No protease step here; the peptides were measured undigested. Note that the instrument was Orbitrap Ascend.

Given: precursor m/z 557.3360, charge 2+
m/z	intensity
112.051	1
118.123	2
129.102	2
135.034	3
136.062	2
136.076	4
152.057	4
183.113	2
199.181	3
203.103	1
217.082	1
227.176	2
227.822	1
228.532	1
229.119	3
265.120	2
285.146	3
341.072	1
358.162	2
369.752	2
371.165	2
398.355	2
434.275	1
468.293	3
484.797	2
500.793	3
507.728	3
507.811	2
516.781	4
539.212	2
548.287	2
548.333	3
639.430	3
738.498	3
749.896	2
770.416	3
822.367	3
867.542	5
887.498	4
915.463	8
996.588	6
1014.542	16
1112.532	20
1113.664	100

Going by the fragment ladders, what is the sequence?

Given a precursor m/z of 557.3360 and a charge of 2+, the neutral mass equals 1112.657 Da.

For the b series, read from the N-terminus and start from a proton (1.007):
b2 227.176: +226.169 = a mass that would fit L/I + L/I
b(n) 639.430: +412.254 = residues left unassigned
b(n) 738.498: +99.068 = V
b(n) 867.542: +129.044 = E
b(n) 996.588: +129.046 = E
From the last b ion to the whole peptide (MH+, less water): 99.07 = V

Combined: [226.169][412.254]VEEV. These steps give only the mass of each gap.

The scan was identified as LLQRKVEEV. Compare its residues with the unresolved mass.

LL weighs 226.168, for the gap of 226.169.
QRK weighs 412.255, for the gap of 412.254.
Calculated mass 1112.655 Da; observed 1112.657 Da.

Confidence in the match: 99%
Ion assignments:
887.50,y7
500.79,y8^2
227.18,b2
639.43,b5
738.50,b6
369.75,b6^2
867.54,b7
434.28,b7^2
996.59,b8
229.12,y2-H2O
358.16,y3-H2O
199.18,a2
548.33,precursor-H2O^2
1113.66,precursor